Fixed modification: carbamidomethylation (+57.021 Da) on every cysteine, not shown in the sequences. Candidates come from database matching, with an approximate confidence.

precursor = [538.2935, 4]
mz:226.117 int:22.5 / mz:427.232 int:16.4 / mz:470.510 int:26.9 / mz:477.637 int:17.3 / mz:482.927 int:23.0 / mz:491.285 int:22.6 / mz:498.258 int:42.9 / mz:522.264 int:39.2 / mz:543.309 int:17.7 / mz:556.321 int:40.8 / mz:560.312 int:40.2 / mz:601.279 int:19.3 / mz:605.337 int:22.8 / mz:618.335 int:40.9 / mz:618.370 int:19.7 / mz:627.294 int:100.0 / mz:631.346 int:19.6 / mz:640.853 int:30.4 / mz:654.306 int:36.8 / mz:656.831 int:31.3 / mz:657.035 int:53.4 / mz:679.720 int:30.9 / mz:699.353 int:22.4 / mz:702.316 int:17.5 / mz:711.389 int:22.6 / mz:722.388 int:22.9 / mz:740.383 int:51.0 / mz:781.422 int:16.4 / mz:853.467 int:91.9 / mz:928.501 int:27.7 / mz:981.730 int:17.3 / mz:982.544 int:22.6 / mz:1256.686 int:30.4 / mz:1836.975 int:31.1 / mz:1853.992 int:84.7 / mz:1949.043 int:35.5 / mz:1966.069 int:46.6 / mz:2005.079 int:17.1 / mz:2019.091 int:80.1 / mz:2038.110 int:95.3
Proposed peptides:
* [Acetyl]-AALTRNPQFQKLLEWHR [99%]
Formula: C98H152N30O25
Explained intensity: 40%
Cleavages seen: 8 of 16
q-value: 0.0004
Precursor neutral mass: 2149.145 Da
Order not fixed by the main ion series: A1-A2, T4-Q8, F9-Q10, W15-R17
Assignments:
- internal-PQ, 226.117
- y6(2+), 427.232
- y7(2+), 491.285
- y3, 498.258
- y14(3+), 618.335
- y4, 627.294
- y5, 740.383
- y6, 853.467
- y9, 1256.686
- y15-17, 1949.043
- y15, 1966.069
- y16-18, 2019.091

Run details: The sample was obtained from Mus musculus. Sample conditions: treatment: proximity-dependent biotinylation of Lima1 interactors; extract: anti-biotin antibody enrichment of biotinylated peptides. Digestion of the proteins employed trypsin. Acquired on timsTOF Pro. The software merged each recognised isotope cluster into one peak at charge 1.